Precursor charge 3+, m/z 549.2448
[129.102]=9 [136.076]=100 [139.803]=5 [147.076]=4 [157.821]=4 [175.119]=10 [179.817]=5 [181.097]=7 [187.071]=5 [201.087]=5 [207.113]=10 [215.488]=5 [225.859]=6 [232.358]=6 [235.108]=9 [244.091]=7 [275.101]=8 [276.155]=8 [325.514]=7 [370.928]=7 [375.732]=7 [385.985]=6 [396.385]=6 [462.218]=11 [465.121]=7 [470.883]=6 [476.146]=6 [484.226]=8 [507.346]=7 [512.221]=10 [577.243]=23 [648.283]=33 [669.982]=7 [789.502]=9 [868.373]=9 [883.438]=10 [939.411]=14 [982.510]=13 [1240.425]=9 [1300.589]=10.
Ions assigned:
276.155 y2
462.218 y4
577.243 y5
648.283 y6
868.373 y8
939.411 y9
129.102 y1-H2O
187.071 int. AD
201.087 int. EA
207.113 int. AY-CO
235.108 int. AY
244.091 int. ADG
136.076 Y immonium
First choice: LTEAYEAGYADGEEK 90%
Error: -1.8 ppm
Intensity explained: 56%
Backbone bonds with an ion: 6 of 14
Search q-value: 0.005
Source protein: Uncharacterized protein (THSYN_09020, A0A2K8U665)
Residues: 40-54
Observed mass: 1644.713 Da

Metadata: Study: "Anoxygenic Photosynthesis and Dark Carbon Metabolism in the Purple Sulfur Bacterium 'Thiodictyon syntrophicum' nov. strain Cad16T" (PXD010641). Source organism: Candidatus Thiodictyon syntrophicum str. Cad16. The peptides result from digestion with trypsin. Instrument used: Q Exactive. Fragmentation used: HCD.